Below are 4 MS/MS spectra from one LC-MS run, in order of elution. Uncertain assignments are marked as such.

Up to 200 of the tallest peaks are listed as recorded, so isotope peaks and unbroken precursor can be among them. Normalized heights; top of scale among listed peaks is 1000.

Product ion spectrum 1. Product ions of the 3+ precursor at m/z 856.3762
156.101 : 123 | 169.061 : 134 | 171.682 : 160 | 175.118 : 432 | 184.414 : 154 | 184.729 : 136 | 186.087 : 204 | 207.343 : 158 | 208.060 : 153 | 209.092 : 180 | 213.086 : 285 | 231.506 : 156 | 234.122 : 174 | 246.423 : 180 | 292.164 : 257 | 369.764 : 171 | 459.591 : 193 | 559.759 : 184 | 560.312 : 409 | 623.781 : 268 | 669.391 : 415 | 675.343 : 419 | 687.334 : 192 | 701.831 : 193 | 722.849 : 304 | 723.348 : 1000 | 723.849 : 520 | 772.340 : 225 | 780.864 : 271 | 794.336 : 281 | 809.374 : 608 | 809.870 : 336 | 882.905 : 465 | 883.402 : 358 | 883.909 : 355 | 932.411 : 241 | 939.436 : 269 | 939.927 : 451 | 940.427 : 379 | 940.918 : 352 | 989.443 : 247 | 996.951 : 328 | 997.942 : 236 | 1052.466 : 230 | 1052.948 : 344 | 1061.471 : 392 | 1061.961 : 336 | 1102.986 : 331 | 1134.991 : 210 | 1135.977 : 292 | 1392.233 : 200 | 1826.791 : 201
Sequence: IGQM[Oxidation]ENNFGDAHFRGSDN[Deamidated]GNTIR
Conf.: near certain
Alternatives: none
Labelled peaks: 175.118 is y1; 560.312 is y5; 675.343 is y6; 723.348 is y13++; 780.864 is y14++; 809.374 is y15++; 882.905 is y16++; 939.927 is y17++; 996.951 is y18++; 1061.471 is y19++; 1134.991 is y20++; 772.340 is y14-NH3++; 1052.466 is y19-H2O++; 1052.948 is y19-NH3++; 1102.986 is y20-CH4SO++; 186.087 is int. GQ; 723.849 is y13++ isotope; 809.870 is y15++ isotope; 883.402 is y16++ isotope; 883.909 is y16++ 2nd isotope; 940.427 is y17++ isotope

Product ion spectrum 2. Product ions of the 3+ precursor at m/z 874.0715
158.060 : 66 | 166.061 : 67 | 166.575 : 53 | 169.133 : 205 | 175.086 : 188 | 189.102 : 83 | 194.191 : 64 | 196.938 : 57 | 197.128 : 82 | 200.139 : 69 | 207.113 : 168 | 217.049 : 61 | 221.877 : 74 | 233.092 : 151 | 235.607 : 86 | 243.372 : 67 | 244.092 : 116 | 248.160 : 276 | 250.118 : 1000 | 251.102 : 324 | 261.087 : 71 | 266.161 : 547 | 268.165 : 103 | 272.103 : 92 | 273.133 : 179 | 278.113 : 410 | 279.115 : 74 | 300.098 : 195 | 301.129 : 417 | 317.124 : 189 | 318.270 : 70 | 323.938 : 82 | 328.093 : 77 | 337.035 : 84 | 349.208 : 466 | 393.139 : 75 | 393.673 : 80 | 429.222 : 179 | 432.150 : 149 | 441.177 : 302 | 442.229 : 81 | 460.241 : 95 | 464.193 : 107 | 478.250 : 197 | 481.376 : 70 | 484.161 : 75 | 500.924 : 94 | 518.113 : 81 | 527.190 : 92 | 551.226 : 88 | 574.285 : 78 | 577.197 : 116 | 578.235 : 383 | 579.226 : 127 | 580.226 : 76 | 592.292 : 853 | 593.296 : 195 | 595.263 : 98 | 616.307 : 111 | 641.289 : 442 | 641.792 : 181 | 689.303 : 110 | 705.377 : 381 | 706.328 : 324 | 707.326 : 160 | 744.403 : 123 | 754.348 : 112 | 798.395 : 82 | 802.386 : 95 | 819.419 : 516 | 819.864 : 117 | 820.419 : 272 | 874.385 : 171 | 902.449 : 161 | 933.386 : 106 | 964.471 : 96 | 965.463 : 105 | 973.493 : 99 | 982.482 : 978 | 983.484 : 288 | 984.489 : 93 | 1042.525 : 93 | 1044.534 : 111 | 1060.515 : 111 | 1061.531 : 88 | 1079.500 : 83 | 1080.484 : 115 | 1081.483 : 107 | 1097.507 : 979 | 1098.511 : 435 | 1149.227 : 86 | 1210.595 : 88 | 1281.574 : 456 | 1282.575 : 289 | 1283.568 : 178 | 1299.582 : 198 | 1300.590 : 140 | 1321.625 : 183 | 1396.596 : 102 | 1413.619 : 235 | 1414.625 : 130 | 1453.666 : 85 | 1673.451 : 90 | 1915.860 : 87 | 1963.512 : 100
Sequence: NYYHKPVASFNW[Oxidation]DYNINETTK
Conf.: likely
Alternatives: none
Labelled peaks: 248.160 is y2; 349.208 is y3; 478.250 is y4; 592.292 is y5; 705.377 is y6; 819.419 is y7; 982.482 is y8; 1097.507 is y9; 1299.582 is y10; 1413.619 is y11; 278.113 is b2; 441.177 is b3; 578.235 is b4; 706.328 is b5; 902.449 is b7; 973.493 is b8; 1060.515 is b9; 1321.625 is b11; 819.864 is b13++; 460.241 is y4-H2O; 574.285 is y5-H2O; 802.386 is y7-NH3; 964.471 is y8-H2O; 965.463 is y8-NH3; 1079.500 is y9-H2O; 1080.484 is y9-NH3; 1281.574 is y10-H2O; 641.289 is y10-H2O++; 1396.596 is y11-NH3; 261.087 is b2-NH3; 689.303 is b5-NH3; 250.118 is a2; 169.133 is int. PV-CO; 197.128 is int. PV; 244.092 is int. NE; 266.161 is int. HK; 268.165 is int. PVA; 273.133 is int. YH-CO; 301.129 is int. YH; 317.124 is int. NW[Oxidation]; 393.139 is int. DYN; 429.222 is int. YHK; 432.150 is int. NW[Oxidation]D; 464.193 is int. YYH; 551.226 is int. SFNW[Oxidation]; 616.307 is int. PVASFN; 279.115 is b2 isotope; 593.296 is y5 isotope; 641.792 is y10-H2O++ isotope; 707.326 is b5 isotope; 820.419 is y7 isotope; 983.484 is y8 isotope; 984.489 is y8 2nd isotope; 1081.483 is y9-NH3 isotope; 1098.511 is y9 isotope; 1282.575 is y10-H2O isotope; 1283.568 is y10-H2O 2nd isotope; 1300.590 is y10 isotope; 1414.625 is y11 isotope

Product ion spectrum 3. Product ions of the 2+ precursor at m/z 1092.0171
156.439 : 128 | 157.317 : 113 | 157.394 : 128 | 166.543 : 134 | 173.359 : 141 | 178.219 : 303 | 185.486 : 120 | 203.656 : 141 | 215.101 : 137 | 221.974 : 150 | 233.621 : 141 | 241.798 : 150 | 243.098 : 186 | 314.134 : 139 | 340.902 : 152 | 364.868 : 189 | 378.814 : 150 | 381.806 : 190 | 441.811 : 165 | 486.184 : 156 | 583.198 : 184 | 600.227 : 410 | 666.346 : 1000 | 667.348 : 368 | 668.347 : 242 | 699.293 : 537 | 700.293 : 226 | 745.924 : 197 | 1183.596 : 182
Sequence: [Delta:H(2)C(2)]-TDADGNVISTTTTDVPTSFSK
Conf.: toss-up
Alternatives: none
Labelled peaks: 666.346 is y6; 1183.596 is y11; 243.098 is b2; 314.134 is b3; 486.184 is b5; 600.227 is b6; 699.293 is b7; 583.198 is b6-NH3; 215.101 is a2; 667.348 is y6 isotope; 668.347 is y6 2nd isotope; 700.293 is b7 isotope

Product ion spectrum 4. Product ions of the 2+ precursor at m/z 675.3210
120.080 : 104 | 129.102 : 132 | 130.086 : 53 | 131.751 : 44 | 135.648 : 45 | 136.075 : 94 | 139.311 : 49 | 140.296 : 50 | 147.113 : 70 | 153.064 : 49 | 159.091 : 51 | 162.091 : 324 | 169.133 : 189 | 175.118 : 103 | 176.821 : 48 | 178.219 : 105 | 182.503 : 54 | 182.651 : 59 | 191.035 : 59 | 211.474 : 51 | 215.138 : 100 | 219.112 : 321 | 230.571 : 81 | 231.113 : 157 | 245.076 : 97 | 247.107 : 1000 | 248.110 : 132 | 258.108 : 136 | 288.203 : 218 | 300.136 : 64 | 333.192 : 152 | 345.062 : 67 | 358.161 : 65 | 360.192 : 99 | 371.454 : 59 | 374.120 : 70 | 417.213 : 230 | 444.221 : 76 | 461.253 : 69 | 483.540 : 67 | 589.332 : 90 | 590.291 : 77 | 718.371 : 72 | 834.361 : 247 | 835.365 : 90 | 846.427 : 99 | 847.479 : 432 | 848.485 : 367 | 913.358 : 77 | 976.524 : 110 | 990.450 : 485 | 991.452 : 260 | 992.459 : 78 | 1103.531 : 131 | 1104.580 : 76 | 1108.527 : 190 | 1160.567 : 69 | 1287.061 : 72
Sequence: [Acetyl]-FGIGVDEEQWK
Conf.: very likely
Alternatives: none
Labelled peaks: 147.113 is y1; 333.192 is y2; 461.253 is y3; 590.291 is y4; 834.361 is y6; 990.450 is y8; 1103.531 is y9; 247.107 is b2; 360.192 is b3; 417.213 is b4; 129.102 is y1-H2O; 130.086 is y1-NH3; 444.221 is y3-NH3; 162.091 is a1; 219.112 is a2; 245.076 is int. DE; 258.108 is int. EQ; 374.120 is int. DEE; 120.080 is immonium F; 159.091 is immonium W; 248.110 is b2 isotope; 835.365 is y6 isotope; 991.452 is y8 isotope; 992.459 is y8 2nd isotope

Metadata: Taxonomy: Flavobacterium johnsoniae UW101. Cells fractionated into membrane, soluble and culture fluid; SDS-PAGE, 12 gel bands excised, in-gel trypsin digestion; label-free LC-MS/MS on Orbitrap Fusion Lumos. Protein cleavage by trypsin. Instrument | Orbitrap Fusion Lumos.